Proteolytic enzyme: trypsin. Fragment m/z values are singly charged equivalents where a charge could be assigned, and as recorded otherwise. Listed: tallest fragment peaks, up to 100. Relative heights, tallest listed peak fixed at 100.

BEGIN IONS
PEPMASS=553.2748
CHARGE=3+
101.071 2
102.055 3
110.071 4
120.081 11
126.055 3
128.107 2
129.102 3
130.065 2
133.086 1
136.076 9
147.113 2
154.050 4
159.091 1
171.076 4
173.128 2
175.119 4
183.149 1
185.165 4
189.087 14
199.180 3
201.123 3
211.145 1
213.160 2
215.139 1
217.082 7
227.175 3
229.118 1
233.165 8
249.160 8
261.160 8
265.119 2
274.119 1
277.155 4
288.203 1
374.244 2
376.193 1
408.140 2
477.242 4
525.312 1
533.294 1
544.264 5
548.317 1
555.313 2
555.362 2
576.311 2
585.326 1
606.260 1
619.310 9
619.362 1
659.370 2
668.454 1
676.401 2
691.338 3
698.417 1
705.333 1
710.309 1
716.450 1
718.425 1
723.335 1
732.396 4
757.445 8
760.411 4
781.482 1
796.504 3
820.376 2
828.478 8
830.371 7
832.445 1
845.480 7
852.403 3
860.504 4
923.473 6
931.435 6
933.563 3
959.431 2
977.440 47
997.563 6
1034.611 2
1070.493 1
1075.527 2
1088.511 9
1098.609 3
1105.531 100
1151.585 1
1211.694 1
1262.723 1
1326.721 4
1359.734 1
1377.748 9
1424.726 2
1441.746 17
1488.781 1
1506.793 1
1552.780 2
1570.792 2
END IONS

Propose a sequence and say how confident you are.
SEDDLTHQLAM[+15.9949]IIR - probable

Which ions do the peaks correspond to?
101.071 [Q immonium] | 102.055 [E immonium] | 110.071 [H immonium] | 175.119 [y1] | 189.087 [a2] | 217.082 [b2] | 288.203 [y2] | 548.317 [y4] | 555.362 [y5-CH4SO] | 619.362 [y5] | 796.504 [y7-CH4SO] | 860.504 [y7] | 933.563 [y8-CH4SO] | 997.563 [y8] | 1034.611 [y9-CH4SO] | 1098.609 [y9] | 1211.694 [y10] | 1262.723 [y11-CH4SO] | 1326.721 [y11] | 1377.748 [y12-CH4SO] | 1424.726 [y12-NH3] | 1441.746 [y12] | 1506.793 [y13-CH4SO] | 1552.780 [y13-H2O] | 1570.792 [y13]